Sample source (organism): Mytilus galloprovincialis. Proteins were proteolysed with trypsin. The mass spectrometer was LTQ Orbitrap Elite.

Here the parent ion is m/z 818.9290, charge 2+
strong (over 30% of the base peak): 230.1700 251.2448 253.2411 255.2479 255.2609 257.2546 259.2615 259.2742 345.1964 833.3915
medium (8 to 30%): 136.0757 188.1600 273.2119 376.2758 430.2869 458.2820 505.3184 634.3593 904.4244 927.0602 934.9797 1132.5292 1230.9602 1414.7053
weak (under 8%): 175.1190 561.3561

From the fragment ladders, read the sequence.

The precursor ion at m/z 818.9290 carries charge 2+, so its neutral mass is 1635.843 Da.

y series, C-terminal end first, starting from the mass of water plus a proton (19.018):
y1 376.2758: +357.2580 = K(+229.16)
y2 505.3184: +129.0426 = E
y3 634.3593: +129.0409 = E
Between the last y ion and the whole peptide (MH+): 1002.49 = a stretch that the mass alone does not identify

b ions read from the N-terminal end; the starting point is a proton (1.007):
b1 345.1964: +344.1891 = D with the terminal +229.16
b2 458.2820: +113.0856 = L/I
b? 833.3915: +375.1095 = a stretch that the mass alone does not identify
b? 904.4244: +71.0329 = A
b? 1132.5292: +228.1048 = maybe D + L/I, or E + V, or M + P, or N + N; order not shown
Delta mass, final b ion to full peptide (MH+ minus water): 486.31 = maybe E + K(+229.16); order not shown

Joining the ladders at b 904.4244 and y 634.3593: 99.07 = V

These singly charged ions give only part of the sequence: (tmt)-DL<gap 375.1095>AVEEK(tmt). L is written for L/I.

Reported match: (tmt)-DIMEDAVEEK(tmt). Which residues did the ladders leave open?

375.1095 Da is MED, whose residues add up to 375.110.
The peptide's calculated mass is 1635.843 Da.

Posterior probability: 0.99
Fragment assignments: [(230.1700, "tag ion"), (345.1964, "b1"), (833.3915, "b5"), (904.4244, "b6"), (430.2869, "a2"), (376.2758, "y1"), (458.2820, "b2"), (634.3593, "y3"), (505.3184, "y2"), (1132.5292, "b8")]